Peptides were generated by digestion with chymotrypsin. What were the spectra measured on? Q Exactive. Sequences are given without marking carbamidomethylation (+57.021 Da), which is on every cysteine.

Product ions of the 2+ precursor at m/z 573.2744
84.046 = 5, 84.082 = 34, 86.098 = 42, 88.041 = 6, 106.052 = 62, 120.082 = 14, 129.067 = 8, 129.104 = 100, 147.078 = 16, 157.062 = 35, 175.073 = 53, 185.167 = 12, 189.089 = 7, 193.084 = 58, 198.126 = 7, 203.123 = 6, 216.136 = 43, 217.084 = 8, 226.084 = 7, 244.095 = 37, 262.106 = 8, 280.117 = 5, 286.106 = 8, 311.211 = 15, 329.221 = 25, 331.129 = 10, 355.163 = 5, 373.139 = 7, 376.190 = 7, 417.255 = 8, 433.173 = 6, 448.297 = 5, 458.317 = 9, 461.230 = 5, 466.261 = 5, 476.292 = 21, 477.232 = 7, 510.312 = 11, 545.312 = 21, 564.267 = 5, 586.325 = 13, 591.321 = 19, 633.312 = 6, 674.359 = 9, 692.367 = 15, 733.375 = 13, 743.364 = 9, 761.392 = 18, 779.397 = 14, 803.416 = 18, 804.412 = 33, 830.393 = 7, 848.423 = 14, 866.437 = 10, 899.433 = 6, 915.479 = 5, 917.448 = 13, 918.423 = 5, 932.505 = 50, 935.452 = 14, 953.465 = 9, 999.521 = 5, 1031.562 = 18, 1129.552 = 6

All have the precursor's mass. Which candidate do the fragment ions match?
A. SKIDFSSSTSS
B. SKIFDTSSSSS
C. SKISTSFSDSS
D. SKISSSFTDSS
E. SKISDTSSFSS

SKIFDTSSSSS, choice B. Matched b and y ions by option: 7 for A, 12 for B, 6 for C, 6 for D and 6 for E.

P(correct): 99%
Matched peaks:
106.05,y(1)
193.08,y(2)
280.12,y(3)
216.14,b(2)
329.22,b(3)
476.29,b(4)
591.32,b(5)
692.37,b(6)
779.40,b(7)
866.44,b(8)
953.47,b(9)
477.23,b(9)²⁺
88.04,y(1)-H2O
175.07,y(2)-H2O
262.11,y(3)-H2O
198.13,b(2)-H2O
311.21,b(3)-H2O
674.36,b(6)-H2O
761.39,b(7)-H2O
848.42,b(8)-H2O
935.45,b(9)-H2O
448.30,a(4)
564.27,precursor-H2O²⁺
189.09,internal TS
217.08,internal DT
376.19,internal IFD
84.08,K-NH3 immonium
86.10,L/I immonium
120.08,F immonium